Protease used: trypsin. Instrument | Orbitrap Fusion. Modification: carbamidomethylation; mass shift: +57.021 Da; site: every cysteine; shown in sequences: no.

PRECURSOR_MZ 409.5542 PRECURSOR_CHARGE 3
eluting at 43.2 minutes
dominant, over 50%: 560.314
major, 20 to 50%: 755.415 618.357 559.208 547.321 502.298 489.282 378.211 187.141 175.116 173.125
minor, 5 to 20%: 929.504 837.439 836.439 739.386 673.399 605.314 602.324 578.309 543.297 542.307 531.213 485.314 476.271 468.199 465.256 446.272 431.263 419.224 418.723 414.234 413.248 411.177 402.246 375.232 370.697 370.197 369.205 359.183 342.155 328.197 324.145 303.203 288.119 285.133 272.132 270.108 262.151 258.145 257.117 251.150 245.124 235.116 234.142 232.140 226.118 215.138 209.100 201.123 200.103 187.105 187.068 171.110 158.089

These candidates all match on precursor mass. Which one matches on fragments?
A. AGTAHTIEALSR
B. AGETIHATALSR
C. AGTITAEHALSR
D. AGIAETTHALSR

The peptide is AGETIHATALSR (B). b and y ions matched: 5 for A, 9 for B, 5 for C and 5 for D.

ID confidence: 99%
Fragment annotation:
- 618.357: y6
- 755.415: y7
- 378.211: y7²⁺
- 547.321: y5
- 175.116: y1
- 288.119: int GET
- 578.309: y11²⁺
- 270.108: int GET-H2O
- 446.272: y4
- 369.205: y7-H2O²⁺
- 262.151: y2
- 245.124: y2-NH3
- 476.271: y9-H2O²⁺
- 375.232: y3
Probable co-eluting peptide: HFGCGYAQGVK [z=3] - b2 285.133, y3 303.203, b3 342.155, y4 431.263, y5 502.298, b5 559.208